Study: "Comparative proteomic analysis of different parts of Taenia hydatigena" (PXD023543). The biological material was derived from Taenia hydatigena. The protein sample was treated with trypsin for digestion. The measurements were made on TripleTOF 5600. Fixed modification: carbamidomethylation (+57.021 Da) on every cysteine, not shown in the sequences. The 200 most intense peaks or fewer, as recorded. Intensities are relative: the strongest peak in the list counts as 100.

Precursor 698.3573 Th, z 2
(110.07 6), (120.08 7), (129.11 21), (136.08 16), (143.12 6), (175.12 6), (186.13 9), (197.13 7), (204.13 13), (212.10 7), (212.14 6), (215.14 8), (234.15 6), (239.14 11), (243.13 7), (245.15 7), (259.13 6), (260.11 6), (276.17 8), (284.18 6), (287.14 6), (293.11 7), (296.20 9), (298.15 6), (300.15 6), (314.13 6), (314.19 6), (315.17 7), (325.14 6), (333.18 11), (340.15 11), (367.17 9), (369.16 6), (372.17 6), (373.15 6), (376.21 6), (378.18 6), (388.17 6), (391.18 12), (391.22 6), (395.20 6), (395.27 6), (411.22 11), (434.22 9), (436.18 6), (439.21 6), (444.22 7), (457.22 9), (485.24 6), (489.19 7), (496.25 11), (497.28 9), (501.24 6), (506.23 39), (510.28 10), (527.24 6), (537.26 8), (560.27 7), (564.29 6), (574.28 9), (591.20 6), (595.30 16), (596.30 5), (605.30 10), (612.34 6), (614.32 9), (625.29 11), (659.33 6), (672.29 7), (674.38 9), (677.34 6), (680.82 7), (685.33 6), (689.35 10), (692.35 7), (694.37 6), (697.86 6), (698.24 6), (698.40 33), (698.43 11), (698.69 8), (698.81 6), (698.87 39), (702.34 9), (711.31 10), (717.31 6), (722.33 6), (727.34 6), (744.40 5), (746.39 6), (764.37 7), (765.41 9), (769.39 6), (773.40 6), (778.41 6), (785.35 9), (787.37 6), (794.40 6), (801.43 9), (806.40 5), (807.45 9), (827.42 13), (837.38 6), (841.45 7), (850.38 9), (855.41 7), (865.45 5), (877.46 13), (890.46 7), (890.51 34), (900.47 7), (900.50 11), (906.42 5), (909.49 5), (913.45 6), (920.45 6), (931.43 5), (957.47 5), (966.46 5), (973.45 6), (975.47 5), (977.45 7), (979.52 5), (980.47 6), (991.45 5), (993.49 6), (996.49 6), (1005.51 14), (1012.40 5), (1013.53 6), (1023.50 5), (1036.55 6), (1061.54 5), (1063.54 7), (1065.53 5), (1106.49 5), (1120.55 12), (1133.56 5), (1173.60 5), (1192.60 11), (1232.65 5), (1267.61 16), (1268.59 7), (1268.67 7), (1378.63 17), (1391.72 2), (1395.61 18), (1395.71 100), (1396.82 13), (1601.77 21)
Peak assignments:
mz,ion
204.13,y2
333.18,y3
595.30,y5
694.37,y6
890.51,y8
1005.51,y9
1120.55,y10
1267.61,y11
276.17,b2
506.23,b4
702.34,b6
801.43,b7
900.47,b8
1063.54,b9
1192.60,b10
315.17,y3-H2O
677.34,y6-NH3
489.19,b4-NH3
685.33,b6-NH3
689.35,precursor-H2O^2
1395.71,precursor
411.22,DPVV internal
120.08,immonium F
136.08,immonium Y
Putative peptide: KFDDPVVVYEGK (99%)
Chemical formula: C65H98N14O20
Calculated monoisotopic mass: 1394.7082 Da
Error: -5.8 ppm
Matched intensity: 28%
Backbone bonds with an ion: 9 of 11
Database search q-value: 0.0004
Observed mass: 1394.700 Da